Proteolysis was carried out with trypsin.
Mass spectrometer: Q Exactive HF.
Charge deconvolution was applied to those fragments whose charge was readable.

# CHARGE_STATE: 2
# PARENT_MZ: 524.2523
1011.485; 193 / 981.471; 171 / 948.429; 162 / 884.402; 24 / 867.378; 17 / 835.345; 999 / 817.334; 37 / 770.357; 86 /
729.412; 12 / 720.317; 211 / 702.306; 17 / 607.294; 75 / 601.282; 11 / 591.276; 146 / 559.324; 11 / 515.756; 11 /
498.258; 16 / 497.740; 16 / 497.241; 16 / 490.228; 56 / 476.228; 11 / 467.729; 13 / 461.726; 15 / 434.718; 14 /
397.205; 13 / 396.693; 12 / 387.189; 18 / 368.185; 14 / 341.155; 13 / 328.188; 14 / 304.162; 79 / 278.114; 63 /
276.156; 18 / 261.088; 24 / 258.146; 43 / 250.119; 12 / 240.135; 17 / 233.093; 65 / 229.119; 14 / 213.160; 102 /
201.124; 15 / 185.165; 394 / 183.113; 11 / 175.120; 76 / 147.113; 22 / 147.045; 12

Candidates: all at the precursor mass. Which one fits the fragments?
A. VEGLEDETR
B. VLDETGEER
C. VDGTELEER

The peptide is VLDETGEER (B). Totals of matched b and y ions: 3 for A, 9 for B and 3 for C.

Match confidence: almost certain
Fragment annotation: y7 (835.345), a2 (185.165), y6 (720.317), y8 (948.429), y5 (591.276), b2 (213.160), y2 (304.162), y1 (175.120), y4 (490.228), y7-H2O (817.334), y6-H2O (702.306), internal LD-CO (201.124), internal LD (229.119), b3 (328.188)